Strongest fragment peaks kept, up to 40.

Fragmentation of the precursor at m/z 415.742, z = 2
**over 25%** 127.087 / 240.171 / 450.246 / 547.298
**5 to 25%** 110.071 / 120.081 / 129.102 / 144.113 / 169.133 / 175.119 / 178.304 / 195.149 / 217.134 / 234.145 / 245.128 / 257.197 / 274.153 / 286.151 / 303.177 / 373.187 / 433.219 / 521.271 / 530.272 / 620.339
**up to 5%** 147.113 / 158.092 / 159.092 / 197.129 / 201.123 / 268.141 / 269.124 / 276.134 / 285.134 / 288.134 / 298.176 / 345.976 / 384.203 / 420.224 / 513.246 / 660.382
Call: IPVTWSK
Assignment confidence: fairly confident
Formula: C40H63N9O10
Bonds covered: 5 of 6
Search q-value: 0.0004
Taxon: Scylla paramamosain
Measured neutral mass: 829.469 Da
Order not shown by the fragments: I1-P2
Annotation:
y(4)	521.271
y(2)	234.145
y(1)-H2O	129.102
y(5)	620.339
y(3)	420.224
immonium W	159.092
y(1)	147.113

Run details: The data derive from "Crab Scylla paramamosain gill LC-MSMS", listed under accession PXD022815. The sample originates from Scylla paramamosain. The proteins had been digested by trypsin. Instrument: Orbitrap Fusion Lumos (fragmentation by HCD).